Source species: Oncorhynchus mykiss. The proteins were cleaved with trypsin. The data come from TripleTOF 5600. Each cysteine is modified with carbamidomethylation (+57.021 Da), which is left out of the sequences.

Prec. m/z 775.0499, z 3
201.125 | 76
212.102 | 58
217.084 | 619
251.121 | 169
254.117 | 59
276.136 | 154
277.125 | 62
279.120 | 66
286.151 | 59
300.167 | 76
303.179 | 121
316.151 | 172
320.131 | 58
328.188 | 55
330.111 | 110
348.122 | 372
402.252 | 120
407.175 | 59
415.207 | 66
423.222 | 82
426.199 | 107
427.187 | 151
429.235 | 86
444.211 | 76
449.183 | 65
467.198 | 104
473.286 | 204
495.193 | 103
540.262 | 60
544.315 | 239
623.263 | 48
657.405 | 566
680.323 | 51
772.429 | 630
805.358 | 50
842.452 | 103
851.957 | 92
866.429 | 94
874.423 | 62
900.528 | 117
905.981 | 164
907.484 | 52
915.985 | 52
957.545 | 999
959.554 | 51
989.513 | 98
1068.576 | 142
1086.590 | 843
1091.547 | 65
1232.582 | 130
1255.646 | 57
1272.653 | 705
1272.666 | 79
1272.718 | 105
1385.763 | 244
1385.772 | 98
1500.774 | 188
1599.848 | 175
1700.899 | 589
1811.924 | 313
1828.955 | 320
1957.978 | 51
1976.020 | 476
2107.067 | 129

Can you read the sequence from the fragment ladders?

The uncharged mass of the precursor at m/z 775.0499 (3+) is 2322.128 Da.

Start at 19.018 (water plus a proton) and follow the y series from the C-terminus:
y2 303.179: +284.161 = a gap that could be Q + R
y3 402.252: +99.073 = V
y4 473.286: +71.034 = A
y5 544.315: +71.029 = A
y6 657.405: +113.090 = L/I
y7 772.429: +115.024 = D
y8 900.528: +128.099 = K
y9 957.545: +57.017 = G
y10 1086.590: +129.045 = E
y11 1272.666: +186.076 = W
y12 1385.763: +113.097 = L/I
y13 1500.774: +115.011 = D
y14 1599.848: +99.074 = V
y15 1700.899: +101.051 = T
y16 1828.955: +128.056 = Q
y17 1976.020: +147.065 = F
y18 2107.067: +131.047 = M
The gap from the last y ion to the whole peptide (MH+) is 216.07, which corresponds to a gap that could be D + T, or E + S

Series: b; read from: N-terminus; start: a proton (1.007):
b2 217.084: +216.077 = a gap that could be D + T, or E + S
b3 348.122: +131.038 = M
b4 495.193: +147.071 = F

So far the sequence reads [gap 216.077]MFQTVDLWEGKDLAAV[gap 284.161], with masses in place of the unread parts. Each L may be isoleucine.

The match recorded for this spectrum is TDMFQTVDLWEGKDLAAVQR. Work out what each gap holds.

TD accounts for the 216.077 gap (calc. 216.075).
QR accounts for the 284.161 gap (calc. 284.160).
Peptide mass: 2322.131 Da (calculated).

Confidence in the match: almost certain
Peak annotations:
201.125  int(TV)
217.084  b2
276.136  int(FQ)
286.151  y2-NH3
303.179  y2
316.151  int(TVD)
320.131  a3
328.188  int(VDL)
330.111  b3-H2O
348.122  b3
402.252  y3
407.175  int(MFQ)
429.235  int(TVDL)
444.211  int(QTVD)
467.198  a4
473.286  y4
495.193  b4
544.315  y5
657.405  y6
772.429  y7
805.358  b7-H2O
842.452  y15-NH3++
900.528  y8
905.981  y16-H2O++
957.545  y9
1068.576  y10-H2O
1086.590  y10
1255.646  y11-NH3
1272.666  y11
1385.763  y12
1500.774  y13
1599.848  y14
1700.899  y15
1811.924  y16-NH3
1828.955  y16
1957.978  y17-H2O
1976.020  y17
2107.067  y18